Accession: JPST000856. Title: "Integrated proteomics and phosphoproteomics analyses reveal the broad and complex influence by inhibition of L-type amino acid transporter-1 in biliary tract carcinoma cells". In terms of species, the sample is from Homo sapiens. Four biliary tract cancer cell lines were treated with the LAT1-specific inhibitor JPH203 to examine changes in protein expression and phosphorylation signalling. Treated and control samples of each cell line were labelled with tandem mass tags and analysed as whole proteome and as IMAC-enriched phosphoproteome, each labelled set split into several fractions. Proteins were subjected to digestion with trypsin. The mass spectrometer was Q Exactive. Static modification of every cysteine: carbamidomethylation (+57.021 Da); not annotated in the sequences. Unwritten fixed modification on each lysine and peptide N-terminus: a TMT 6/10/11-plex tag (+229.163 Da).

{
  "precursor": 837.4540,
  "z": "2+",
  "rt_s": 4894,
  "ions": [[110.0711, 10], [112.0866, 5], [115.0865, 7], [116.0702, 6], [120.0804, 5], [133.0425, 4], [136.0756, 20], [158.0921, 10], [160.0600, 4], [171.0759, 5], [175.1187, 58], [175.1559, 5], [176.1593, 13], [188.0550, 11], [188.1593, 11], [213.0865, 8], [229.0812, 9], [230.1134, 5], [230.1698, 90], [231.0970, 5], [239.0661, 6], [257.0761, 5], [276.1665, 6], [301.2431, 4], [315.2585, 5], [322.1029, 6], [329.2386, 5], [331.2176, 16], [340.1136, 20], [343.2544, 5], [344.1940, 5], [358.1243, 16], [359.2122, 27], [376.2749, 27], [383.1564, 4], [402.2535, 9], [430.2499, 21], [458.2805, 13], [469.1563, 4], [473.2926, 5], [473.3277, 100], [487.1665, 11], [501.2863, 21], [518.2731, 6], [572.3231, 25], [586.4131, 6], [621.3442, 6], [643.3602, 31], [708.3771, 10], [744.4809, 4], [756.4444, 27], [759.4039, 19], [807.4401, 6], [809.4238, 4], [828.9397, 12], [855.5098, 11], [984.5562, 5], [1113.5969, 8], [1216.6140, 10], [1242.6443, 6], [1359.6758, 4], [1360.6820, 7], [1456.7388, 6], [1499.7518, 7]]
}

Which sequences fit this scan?
EAAAALVEEETRR
Assignment confidence: 99%

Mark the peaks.
230.17 intact tag | 175.12 y1 | 643.36 b5 | 359.21 b1 | 756.44 b6 | 572.32 b4 | 430.25 b2 | 501.29 b3 | 331.22 y2 | 828.94 prec-NH3 2+ | 855.51 b7 | 158.09 y1-NH3 | 402.25 a2 | 1113.60 b9 | 1242.64 b10 | 984.56 b8 | 473.29 a3 | 112.09 immonium R-NH3

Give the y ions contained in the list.
y1 and y2.

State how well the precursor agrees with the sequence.
The expected m/z is 837.4546, making the error -0.7 ppm.